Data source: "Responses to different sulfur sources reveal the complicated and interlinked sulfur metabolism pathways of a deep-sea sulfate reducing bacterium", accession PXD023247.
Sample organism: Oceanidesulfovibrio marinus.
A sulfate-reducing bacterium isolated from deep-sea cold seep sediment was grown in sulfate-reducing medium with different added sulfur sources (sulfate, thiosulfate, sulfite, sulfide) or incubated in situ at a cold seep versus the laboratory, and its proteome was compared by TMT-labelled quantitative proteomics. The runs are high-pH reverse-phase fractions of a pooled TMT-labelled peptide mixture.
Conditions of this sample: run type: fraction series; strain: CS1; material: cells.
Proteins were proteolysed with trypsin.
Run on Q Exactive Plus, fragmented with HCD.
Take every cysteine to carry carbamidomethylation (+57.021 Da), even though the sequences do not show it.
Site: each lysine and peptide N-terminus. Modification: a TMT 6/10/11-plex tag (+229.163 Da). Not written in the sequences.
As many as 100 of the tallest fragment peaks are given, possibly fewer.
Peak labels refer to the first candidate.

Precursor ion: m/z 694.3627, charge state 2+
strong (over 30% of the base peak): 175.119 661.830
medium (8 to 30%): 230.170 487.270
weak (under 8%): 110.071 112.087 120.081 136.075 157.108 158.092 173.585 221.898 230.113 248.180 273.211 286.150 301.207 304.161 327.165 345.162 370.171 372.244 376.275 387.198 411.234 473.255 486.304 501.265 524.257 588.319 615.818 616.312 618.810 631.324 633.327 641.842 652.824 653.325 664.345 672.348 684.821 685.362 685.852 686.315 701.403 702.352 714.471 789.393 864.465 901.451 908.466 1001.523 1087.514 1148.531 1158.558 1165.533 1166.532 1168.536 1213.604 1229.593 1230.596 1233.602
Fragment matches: 175.119 y1 +R, 387.198 y3 +PD, 524.257 y4 +H, 901.451 y7 +TLY, 1087.514 y9 +AD, 301.207 b1 +A, 372.244 b2 +A, 487.270 b3 +D, 588.319 b4 +T, 701.403 b5 +L, 864.465 b6 +Y, 1001.523 b7 +H, 501.265 b7(2+), 1213.604 b9 +PD, 157.108 y1-18, 158.092 y1-17, 370.171 y3-17, 273.211 a1, 685.362 precursor-18(2+), 685.852 precursor-17(2+), 110.071 imm H, 112.087 imm R-17, 136.075 imm Y, 230.170 cleaved tag
ID: AADTLYHPDR (prob. 0.99)
Calculated monoisotopic mass: 1386.7095 Da; Error: +1.0 ppm; Intensity explained: 42%; Backbone bonds with an ion: 8 of 9; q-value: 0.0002